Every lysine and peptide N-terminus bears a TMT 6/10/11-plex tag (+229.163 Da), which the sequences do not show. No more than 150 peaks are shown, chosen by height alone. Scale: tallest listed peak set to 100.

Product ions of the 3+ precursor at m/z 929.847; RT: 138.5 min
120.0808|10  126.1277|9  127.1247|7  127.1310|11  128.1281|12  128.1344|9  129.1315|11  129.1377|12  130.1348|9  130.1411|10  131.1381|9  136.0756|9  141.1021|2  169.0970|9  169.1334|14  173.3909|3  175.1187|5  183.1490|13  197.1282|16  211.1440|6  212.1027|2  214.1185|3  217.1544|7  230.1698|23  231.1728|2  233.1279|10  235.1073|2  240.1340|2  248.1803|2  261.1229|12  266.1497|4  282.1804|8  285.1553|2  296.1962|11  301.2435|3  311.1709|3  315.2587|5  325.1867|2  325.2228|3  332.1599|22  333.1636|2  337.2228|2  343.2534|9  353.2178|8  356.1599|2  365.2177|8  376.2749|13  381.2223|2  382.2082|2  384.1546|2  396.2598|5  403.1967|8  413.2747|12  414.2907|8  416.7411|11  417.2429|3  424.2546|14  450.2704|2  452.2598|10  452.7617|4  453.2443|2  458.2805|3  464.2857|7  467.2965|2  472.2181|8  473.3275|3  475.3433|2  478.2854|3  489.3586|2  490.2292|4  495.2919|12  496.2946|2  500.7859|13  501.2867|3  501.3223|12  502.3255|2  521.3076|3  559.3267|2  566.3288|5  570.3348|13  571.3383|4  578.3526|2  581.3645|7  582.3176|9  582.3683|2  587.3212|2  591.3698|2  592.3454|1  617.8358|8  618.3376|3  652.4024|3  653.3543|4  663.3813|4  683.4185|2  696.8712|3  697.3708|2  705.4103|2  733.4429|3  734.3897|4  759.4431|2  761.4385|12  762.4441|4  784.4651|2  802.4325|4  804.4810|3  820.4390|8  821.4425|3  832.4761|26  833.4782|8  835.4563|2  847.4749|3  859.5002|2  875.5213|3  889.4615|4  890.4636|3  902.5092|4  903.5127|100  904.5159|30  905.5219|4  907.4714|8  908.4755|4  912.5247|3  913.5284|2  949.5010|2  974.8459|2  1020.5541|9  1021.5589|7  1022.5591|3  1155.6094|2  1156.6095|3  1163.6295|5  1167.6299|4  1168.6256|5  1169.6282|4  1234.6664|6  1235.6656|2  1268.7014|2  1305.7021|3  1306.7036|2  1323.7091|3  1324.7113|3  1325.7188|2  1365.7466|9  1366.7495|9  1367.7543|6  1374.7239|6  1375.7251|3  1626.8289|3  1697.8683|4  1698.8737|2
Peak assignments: 120.0808 = imm. F, 126.1277 = tag reporter, 127.1247 = tag reporter, 127.1310 = tag reporter, 128.1281 = tag reporter, 128.1344 = tag reporter, 129.1315 = tag reporter, 129.1377 = tag reporter, 130.1348 = tag reporter, 130.1411 = tag reporter, 131.1381 = tag reporter, 175.1187 = y(1)+, 230.1698 = whole tag, 231.1728 = whole tag isotope, 478.2854 = b(2)+, 570.3348 = y(6)+, 571.3383 = y(6)+ isotope, 591.3698 = b(3)+, 683.4185 = y(7)+, 705.4103 = b(4)+, 784.4651 = y(8)+, 802.4325 = b(5)-H2O+, 820.4390 = b(5)+, 821.4425 = b(5)+ isotope, 889.4615 = b(6)-H2O+, 890.4636 = b(6)-H2O+ isotope, 907.4714 = b(6)+, 908.4755 = b(6)+ isotope, 912.5247 = y(9)+, 913.5284 = y(9)+ isotope, 1020.5541 = b(7)+, 1021.5589 = b(7)+ isotope, 1022.5591 = b(7)+ 2nd isotope, 1155.6094 = y(11)+, 1156.6095 = y(11)+ isotope, 1167.6299 = b(8)+, 1168.6256 = b(8)+ isotope, 1169.6282 = b(8)+ 2nd isotope, 1268.7014 = y(12)+, 1305.7021 = b(10)-H2O+, 1306.7036 = b(10)-H2O+ isotope, 1323.7091 = b(10)+, 1324.7113 = b(10)+ isotope, 1325.7188 = b(10)+ 2nd isotope, 1365.7466 = y(13)+, 1366.7495 = y(13)+ isotope, 1367.7543 = y(13)+ 2nd isotope
Candidate peptides:
  TFLNDSLFVGVPINEQTIPGAIGR [0.90]
Modified residues: only the fixed ones; Cleavages seen: 16 of 23; Order not shown by the fragments: T1-F2, V9-G10, N14-E15, P19-G23

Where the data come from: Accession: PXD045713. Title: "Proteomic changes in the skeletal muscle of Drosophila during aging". Sample source (organism): Drosophila melanogaster. The sample: run type: fraction series; strain: w1118; material: thorax (skeletal muscle), male; mixed conditions: age 1 week and 8 weeks; fraction: 6. Protease for the digest: trypsin. Measured on Orbitrap Fusion (HCD).